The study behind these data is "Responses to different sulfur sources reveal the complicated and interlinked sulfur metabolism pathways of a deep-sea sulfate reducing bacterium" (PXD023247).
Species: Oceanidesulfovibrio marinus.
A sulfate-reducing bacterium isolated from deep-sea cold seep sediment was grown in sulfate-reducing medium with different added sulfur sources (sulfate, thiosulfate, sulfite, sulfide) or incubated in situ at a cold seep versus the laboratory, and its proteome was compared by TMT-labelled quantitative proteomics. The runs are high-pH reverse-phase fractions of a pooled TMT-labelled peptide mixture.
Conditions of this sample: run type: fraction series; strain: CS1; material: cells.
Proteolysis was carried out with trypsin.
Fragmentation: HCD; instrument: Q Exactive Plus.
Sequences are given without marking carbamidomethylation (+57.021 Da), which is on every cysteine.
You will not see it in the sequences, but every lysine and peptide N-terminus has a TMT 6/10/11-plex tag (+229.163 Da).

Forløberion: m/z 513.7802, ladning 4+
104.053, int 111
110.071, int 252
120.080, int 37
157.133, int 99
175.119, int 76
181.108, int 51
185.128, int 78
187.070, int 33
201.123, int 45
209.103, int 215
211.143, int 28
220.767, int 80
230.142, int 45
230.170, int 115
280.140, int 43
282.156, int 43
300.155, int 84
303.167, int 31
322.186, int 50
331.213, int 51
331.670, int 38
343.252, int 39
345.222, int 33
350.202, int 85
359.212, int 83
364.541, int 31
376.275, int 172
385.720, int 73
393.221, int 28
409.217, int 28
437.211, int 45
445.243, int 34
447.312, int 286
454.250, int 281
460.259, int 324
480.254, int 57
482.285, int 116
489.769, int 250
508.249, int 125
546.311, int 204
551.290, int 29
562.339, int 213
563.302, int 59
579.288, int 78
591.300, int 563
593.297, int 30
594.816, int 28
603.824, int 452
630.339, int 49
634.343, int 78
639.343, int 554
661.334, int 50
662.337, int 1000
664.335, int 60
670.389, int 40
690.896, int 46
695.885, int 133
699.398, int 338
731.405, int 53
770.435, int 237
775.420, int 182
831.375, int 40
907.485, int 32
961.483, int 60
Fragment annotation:
104.05 imm M
110.07 imm H
157.13 int(AL-CO)
181.11 int(AH-CO)
185.13 int(AL)
187.07 int(AD)
209.10 int(AH)
230.17 intact tag
280.14 int(AHA)
300.16 int(LAD)
303.17 y6+++
322.19 int(LAH)
350.20 y4++
359.21 b1
364.54 y8+++
376.28 y1
385.72 y5++
393.22 int(LAHA)
437.21 int(DLAH)
445.24 y6-H2O++
447.31 y2
454.25 y6++
460.26 b2
489.77 y7++
546.31 y8++
562.34 y3
563.30 a3
591.30 b3
594.82 y9-H2O++
603.82 y9++
630.34 y10-H2O++
634.34 a4
639.34 y10++
662.34 b4
695.89 y11++
699.40 y4
731.41 y12++
770.44 y5
775.42 b5
907.49 y6
961.48 b7
Candidate peptides:
1. ETMALADLAHAHDAK (confidence 0.99)
Chemical formula: C83[13C]8H148N22[15N]2O27S; Theoretical neutral mass: 2051.0876 Da; Precursor error: +2.0 ppm; Share of listed intensity explained: 85%; Bond coverage: 14 of 14